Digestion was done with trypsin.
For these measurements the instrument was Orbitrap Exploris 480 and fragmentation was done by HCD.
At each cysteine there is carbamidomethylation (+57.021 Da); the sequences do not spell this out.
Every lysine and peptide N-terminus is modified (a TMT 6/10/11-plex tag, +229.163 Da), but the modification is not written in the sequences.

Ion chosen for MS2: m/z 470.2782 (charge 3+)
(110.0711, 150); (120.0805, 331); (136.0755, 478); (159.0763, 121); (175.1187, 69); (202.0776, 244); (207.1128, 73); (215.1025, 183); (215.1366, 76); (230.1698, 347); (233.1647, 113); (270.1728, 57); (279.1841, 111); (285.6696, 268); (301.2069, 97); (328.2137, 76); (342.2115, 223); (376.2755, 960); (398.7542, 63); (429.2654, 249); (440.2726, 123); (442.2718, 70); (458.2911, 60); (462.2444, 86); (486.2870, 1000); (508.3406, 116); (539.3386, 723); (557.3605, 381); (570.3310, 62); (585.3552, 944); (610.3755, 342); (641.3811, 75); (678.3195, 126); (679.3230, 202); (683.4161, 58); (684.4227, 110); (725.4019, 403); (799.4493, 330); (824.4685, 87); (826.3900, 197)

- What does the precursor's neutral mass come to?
  The calculation (m/z − 1.00728) × 3 returns 1407.813 Da.

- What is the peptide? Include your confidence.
  AQGVVDAYK
Probability correct: 0.99
Other possibilities: none

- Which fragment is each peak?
  136.08 immonium Y, 215.10 internal-VD, 230.17 tag ion, 270.17 y2^2+, 301.21 b1, 376.28 y1, 429.27 b2, 458.29 a3, 486.29 b3, 539.34 y2, 557.36 a4, 585.36 b4, 610.38 y3, 684.42 b5, 725.40 y4, 799.45 b6, 824.47 y5